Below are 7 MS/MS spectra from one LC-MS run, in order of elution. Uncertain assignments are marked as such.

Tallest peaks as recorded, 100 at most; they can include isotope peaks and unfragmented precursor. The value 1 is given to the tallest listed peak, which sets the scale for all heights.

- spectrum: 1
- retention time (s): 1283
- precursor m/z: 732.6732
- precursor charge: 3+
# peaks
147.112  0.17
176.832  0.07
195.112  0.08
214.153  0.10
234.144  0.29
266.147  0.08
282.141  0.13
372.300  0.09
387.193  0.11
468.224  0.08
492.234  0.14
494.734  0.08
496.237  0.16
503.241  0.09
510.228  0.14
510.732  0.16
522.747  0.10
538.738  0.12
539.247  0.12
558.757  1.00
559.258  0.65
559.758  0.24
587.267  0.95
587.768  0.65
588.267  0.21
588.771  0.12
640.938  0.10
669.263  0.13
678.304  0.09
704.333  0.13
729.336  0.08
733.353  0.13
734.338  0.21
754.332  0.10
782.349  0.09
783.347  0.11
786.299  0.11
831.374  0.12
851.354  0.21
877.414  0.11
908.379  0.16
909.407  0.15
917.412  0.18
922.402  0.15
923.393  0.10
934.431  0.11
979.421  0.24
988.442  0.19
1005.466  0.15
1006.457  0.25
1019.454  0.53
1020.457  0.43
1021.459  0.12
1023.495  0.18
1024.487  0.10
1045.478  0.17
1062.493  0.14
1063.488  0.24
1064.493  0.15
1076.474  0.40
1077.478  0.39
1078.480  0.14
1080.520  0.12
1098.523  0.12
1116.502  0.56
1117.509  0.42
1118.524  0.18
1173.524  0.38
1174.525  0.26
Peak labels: 587.267 -> y10^2; 587.768 -> y10^2 isotope; 1076.474 -> y9; 1077.478 -> y9 isotope; 1173.524 -> y10; 234.144 -> y2; 1174.525 -> y10 isotope; 1006.457 -> b10-NH3; 979.421 -> y8; 588.267 -> y10^2 2nd isotope; 1023.495 -> b10; 917.412 -> b17^2; 147.112 -> y1; 908.379 -> y7; 496.237 -> int(PPATE); 1005.466 -> b10-H2O; 1078.480 -> y9 2nd isotope; 492.234 -> y4; 704.333 -> b7-NH3; 538.738 -> y9^2; 588.771 -> y10^2 3rd isotope; 877.414 -> b9-H2O; 214.153 -> a2; 503.241 -> b10-H2O^2; 678.304 -> y5; 729.336 -> y13-H2O^2; 266.147 -> int(PPA); 195.112 -> int(PP)
Plausible peptides:
#1 QLLDHGGSSQPPATEE[+57.0215]EESK (25%)
#2 QLLDHGGSSQPPATE[+57.0215]EEESK (5%)

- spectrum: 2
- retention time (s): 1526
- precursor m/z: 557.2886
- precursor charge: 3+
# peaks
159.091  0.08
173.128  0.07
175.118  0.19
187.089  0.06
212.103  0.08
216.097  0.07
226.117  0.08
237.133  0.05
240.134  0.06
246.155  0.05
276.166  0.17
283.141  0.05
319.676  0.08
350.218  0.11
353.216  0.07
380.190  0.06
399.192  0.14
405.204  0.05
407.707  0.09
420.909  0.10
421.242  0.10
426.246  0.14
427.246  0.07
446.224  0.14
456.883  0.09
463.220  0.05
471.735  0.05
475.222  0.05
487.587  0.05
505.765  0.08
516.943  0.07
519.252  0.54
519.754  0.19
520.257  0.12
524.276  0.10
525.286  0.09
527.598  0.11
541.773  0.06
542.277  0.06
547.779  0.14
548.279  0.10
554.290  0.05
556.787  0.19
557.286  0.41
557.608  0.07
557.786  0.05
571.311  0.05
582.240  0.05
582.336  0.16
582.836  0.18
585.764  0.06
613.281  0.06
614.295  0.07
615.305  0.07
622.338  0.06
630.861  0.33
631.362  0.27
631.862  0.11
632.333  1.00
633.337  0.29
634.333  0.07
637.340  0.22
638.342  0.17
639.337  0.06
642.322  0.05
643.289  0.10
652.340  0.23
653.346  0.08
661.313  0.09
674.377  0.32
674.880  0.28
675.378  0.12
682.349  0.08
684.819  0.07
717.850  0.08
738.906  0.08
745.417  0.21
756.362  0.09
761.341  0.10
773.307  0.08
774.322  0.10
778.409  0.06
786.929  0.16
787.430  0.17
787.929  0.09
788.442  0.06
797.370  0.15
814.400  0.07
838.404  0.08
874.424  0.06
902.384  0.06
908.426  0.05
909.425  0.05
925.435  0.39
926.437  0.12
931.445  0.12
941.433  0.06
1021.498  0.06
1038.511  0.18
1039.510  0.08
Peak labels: 632.333 -> y5; 519.252 -> y4; 557.286 -> parent^3; 925.435 -> b9; 633.337 -> y5 isotope; 745.417 -> y6; 175.118 -> y1; 1038.511 -> b10; 276.166 -> y2; 797.370 -> b8; 399.192 -> b8^2; 926.437 -> b9 isotope; 520.257 -> y4 isotope; 1039.510 -> b10 isotope; 682.349 -> b7; 216.097 -> int(GAS); 1021.498 -> b10-NH3; 554.290 -> b6; 463.220 -> b9^2; 283.141 -> int(KD[-18.0106]G); 405.204 -> y3
Plausible peptides:
#1 LKD[-18.0106]GASQDQILNETR (50%)
#2 LKDGAS[-18.0106]QDQILNETR (25%)
#3 LKDGASQD[-18.0106]QILNETR (10%)

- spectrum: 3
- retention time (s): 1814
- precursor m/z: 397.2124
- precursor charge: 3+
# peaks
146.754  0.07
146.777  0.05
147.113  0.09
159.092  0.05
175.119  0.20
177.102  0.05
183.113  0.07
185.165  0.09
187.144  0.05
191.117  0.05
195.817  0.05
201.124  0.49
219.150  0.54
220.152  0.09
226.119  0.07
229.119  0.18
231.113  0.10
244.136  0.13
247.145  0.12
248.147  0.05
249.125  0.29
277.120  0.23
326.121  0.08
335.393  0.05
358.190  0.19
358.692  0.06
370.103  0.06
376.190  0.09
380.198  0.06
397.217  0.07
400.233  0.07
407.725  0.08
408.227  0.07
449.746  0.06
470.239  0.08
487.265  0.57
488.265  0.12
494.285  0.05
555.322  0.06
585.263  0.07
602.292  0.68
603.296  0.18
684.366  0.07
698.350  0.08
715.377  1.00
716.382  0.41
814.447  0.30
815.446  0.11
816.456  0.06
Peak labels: 715.377 -> y6; 602.292 -> y5; 487.265 -> y4; 219.150 -> int(FV-CO); 201.124 -> a2; 716.382 -> y6 isotope; 814.447 -> y7; 249.125 -> int(EF-CO); 277.120 -> int(EF); 175.119 -> y1; 358.190 -> y6^2; 603.296 -> y5 isotope; 229.119 -> b2; 244.136 -> y4^2; 247.145 -> int(FV); 488.265 -> y4 isotope; 815.446 -> y7 isotope; 376.190 -> b3; 220.152 -> int(FV-CO) isotope; 698.350 -> y6-NH3; 407.725 -> y7^2; 470.239 -> y4-NH3; 585.263 -> y5-NH3; 408.227 -> y7^2 isotope; 400.233 -> y3; 226.119 -> int(D[-18.0106]K); 816.456 -> y7 2nd isotope; 358.692 -> y6^2 isotope; 248.147 -> int(FV) isotope
Plausible peptides:
#1 VEFVLDSD[-18.0106]KR (80%)
#2 VEFVLDS[-18.0106]DKR (5%)

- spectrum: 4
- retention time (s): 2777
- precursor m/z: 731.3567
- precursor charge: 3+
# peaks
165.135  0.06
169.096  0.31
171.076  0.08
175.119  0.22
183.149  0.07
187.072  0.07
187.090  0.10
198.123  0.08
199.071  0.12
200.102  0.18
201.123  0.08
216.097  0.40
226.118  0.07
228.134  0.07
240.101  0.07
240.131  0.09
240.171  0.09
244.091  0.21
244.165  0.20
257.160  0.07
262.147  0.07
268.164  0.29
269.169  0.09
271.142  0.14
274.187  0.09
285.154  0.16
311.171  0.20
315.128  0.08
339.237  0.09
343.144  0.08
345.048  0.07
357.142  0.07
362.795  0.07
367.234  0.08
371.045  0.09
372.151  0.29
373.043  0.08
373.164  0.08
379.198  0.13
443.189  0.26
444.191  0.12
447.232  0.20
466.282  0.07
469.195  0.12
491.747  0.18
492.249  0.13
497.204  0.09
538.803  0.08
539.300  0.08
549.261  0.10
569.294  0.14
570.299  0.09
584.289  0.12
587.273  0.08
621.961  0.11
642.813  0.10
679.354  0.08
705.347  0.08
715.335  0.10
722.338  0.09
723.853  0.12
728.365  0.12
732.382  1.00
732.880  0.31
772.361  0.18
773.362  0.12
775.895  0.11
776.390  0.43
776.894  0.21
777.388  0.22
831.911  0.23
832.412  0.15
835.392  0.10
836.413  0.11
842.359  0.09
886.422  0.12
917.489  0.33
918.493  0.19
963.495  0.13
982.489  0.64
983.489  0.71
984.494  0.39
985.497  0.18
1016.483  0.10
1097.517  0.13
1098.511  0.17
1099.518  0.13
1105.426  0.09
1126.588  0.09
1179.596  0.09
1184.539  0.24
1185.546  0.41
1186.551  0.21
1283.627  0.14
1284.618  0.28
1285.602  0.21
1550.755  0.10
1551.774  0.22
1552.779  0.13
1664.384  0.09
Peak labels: 983.489 -> y9 isotope; 982.489 -> y9; 216.097 -> a2; 984.494 -> y9 2nd isotope; 268.164 -> int(PAV); 372.151 -> b3; 443.189 -> b4; 1184.539 -> y11; 175.119 -> y1; 244.091 -> b2; 447.232 -> y4; 491.747 -> y9^2; 985.497 -> y9 3rd isotope; 772.361 -> y7; 1098.511 -> y10 isotope; 569.294 -> int(PAVVSD); 1283.627 -> y12; 271.142 -> int(QAA); 1099.518 -> y10 2nd isotope; 492.249 -> y9^2 isotope; 1097.517 -> y10; 773.362 -> y7 isotope; 444.191 -> b4 isotope; 584.289 -> y5; 775.895 -> y15^2; 715.335 -> y6; 1550.755 -> y15; 549.261 -> y10^2; 570.299 -> int(PAVVSD) isotope; 497.204 -> b5-NH3; 269.169 -> int(PAV) isotope; 367.234 -> int(PAVV); 262.147 -> y2
Plausible peptides:
#1 [+57.0215]-GEQAAQPAVVSDPLGMHNASR (70%)

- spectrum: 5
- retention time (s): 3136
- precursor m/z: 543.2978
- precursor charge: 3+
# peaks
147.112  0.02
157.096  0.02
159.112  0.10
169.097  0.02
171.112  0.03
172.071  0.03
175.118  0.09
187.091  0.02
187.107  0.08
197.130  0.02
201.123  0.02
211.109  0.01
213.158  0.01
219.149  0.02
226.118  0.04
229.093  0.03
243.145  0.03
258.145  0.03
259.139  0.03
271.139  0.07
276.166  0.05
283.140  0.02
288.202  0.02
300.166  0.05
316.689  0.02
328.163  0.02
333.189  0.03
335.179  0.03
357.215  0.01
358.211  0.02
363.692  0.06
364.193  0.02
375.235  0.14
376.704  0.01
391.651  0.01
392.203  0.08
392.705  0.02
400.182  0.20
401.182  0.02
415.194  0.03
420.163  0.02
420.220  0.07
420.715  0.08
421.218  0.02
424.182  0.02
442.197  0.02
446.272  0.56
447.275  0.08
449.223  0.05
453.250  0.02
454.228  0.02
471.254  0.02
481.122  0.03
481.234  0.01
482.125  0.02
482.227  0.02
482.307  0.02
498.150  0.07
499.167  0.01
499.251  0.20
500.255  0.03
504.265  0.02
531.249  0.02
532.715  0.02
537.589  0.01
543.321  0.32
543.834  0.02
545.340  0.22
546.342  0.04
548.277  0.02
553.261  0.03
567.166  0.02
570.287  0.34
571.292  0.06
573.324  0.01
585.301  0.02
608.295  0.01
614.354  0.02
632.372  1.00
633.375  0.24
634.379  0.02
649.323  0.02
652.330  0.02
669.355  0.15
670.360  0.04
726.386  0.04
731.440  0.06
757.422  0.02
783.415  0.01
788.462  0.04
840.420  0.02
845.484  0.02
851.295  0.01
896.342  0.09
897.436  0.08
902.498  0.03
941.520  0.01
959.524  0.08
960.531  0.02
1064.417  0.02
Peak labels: 632.372 -> y6; 446.272 -> y4; 570.287 -> b5; 633.375 -> y6 isotope; 545.340 -> y5; 400.182 -> b3; 499.251 -> b4; 669.355 -> b6; 375.235 -> y3; 159.112 -> int(VS-CO); 175.118 -> y1; 959.524 -> y11; 187.107 -> int(VS); 897.436 -> b10; 447.275 -> y4 isotope; 271.139 -> b2; 731.440 -> y7; 571.292 -> b5 isotope; 276.166 -> y2; 670.360 -> b6 isotope; 788.462 -> y8; 546.342 -> y5 isotope; 902.498 -> y10; 259.139 -> y2-NH3; 171.112 -> int(VA); 500.255 -> b4 isotope; 258.145 -> int(SVA); 553.261 -> b5-NH3; 243.145 -> a2; 229.093 -> int(GGGG); 172.071 -> int(GGG); 471.254 -> a4; 840.420 -> b9; 845.484 -> y9; 401.182 -> b3 isotope; 157.096 -> b1; 960.531 -> y11 isotope; 169.097 -> int(VS-H2O); 482.227 -> b4-NH3; 316.689 -> y6^2; 358.211 -> y3-NH3; 201.123 -> int(VT); 652.330 -> b6-NH3; 634.379 -> y6 2nd isotope; 453.250 -> y15^3; 357.215 -> y7-H2O^2; 941.520 -> y11-H2O
Plausible peptides:
#1 [+57.0215]-VNEVAVGGGGVSVAVTR (85%)
Formula: C68H118N22O24
Cleavages seen: 16 of 16

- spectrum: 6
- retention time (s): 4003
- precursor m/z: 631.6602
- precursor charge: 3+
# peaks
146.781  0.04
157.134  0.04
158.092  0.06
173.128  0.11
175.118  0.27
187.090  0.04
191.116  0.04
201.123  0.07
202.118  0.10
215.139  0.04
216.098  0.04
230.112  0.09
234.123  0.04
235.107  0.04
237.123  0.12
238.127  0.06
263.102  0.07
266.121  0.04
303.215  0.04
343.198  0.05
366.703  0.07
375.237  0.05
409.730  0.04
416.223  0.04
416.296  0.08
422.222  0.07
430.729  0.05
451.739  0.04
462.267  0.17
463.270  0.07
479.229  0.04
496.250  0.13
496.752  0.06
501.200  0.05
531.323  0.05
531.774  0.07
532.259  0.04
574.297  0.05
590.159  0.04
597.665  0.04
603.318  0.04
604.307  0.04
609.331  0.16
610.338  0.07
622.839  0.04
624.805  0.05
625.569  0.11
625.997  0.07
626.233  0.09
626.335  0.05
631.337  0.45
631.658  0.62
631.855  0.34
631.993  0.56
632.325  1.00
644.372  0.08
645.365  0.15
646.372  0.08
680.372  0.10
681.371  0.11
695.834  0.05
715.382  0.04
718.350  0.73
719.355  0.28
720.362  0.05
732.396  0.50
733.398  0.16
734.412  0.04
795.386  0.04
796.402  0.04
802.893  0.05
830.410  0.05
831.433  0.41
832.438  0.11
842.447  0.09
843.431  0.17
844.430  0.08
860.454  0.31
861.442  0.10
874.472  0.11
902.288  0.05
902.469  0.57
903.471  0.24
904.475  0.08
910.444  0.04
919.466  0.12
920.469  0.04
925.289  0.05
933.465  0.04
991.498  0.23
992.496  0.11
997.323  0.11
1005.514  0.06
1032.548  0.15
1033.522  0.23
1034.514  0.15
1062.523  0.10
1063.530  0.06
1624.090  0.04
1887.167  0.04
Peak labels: 632.325 -> parent^3 2nd isotope; 718.350 -> b5; 631.658 -> parent^3; 902.469 -> b7; 631.993 -> parent^3 isotope; 732.396 -> y6; 831.433 -> b6; 860.454 -> y7; 719.355 -> b5 isotope; 175.118 -> y1; 903.471 -> b7 isotope; 991.498 -> y8; 1033.522 -> b8; 843.431 -> y7-NH3; 733.398 -> y6 isotope; 645.365 -> y5; 496.250 -> y8^2; 992.496 -> y8 isotope; 832.438 -> b6 isotope; 874.472 -> a7; 1062.523 -> y9; 842.447 -> y7-H2O; 416.296 -> y3; 844.430 -> y7-NH3 isotope; 904.475 -> b7 2nd isotope; 646.372 -> y5 isotope; 422.222 -> y7-NH3^2; 531.774 -> y9^2; 263.102 -> int(FD); 366.703 -> y6^2; 496.752 -> y8^2 isotope; 158.092 -> y1-NH3; 1005.514 -> a8; 1063.530 -> y9 isotope; 531.323 -> y4; 720.362 -> b5 2nd isotope; 624.805 -> b10^2; 430.729 -> y7^2; 715.382 -> y6-NH3; 235.107 -> int(FD-CO); 416.223 -> b6^2; 303.215 -> y2; 603.318 -> b4; 216.098 -> int(QS); 451.739 -> b7^2
Plausible peptides:
#1 [+57.0215]-RLEFDLAMQSNDLKR (30%)
#2 RLE[+57.0215]FDLAMQSNDLKR (30%)

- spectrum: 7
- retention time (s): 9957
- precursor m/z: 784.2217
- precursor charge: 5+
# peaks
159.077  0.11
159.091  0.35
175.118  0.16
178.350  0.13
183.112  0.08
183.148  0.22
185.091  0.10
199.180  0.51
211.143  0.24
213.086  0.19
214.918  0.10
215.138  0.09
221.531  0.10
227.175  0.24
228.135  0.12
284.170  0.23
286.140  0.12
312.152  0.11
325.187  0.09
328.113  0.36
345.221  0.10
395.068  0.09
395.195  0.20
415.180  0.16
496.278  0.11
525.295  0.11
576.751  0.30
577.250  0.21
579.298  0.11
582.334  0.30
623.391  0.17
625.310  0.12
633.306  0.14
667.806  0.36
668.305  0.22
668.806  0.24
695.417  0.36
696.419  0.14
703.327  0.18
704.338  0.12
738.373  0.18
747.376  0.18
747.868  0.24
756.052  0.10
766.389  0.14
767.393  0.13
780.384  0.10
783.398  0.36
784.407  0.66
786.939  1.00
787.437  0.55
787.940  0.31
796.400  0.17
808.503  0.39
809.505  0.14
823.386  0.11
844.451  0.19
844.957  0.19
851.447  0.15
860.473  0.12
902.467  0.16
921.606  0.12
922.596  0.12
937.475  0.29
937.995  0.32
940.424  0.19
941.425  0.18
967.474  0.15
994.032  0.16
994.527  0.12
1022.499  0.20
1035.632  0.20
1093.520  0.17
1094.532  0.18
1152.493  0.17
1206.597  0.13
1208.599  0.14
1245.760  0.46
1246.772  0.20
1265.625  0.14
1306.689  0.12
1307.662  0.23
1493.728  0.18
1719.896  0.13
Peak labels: 786.939 -> y14^2; 787.437 -> y14^2 isotope; 199.180 -> a2; 1245.760 -> y11; 808.503 -> y7; 328.113 -> int(DDP); 695.417 -> y6; 159.091 -> Imm-W; 787.940 -> y14^2 2nd isotope; 582.334 -> y5; 937.475 -> y17^2; 227.175 -> b2; 284.170 -> y2; 1246.772 -> y11 isotope; 1035.632 -> y9; 844.957 -> y15^2 isotope; 844.451 -> y15^2; 623.391 -> y11^2; 415.180 -> int(DLEG); 994.032 -> y18^2; 851.447 -> b15-H2O^2; 809.505 -> y7 isotope; 696.419 -> y6 isotope; 1719.896 -> b15; 286.140 -> int(GLD); 994.527 -> y18^2 isotope; 325.187 -> int(PLN)
Plausible peptides:
#1 LIWTIAEHIDLEGLDPLLADDPDDPLNIIIANIHK picked at isotope +1 (90%)
Formula: C179H283N43O55
Cleavages seen: 12 of 34

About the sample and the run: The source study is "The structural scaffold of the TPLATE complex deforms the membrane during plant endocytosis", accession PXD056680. Sampled organism(s): Arabidopsis thaliana. Peptides were generated by digestion with trypsin.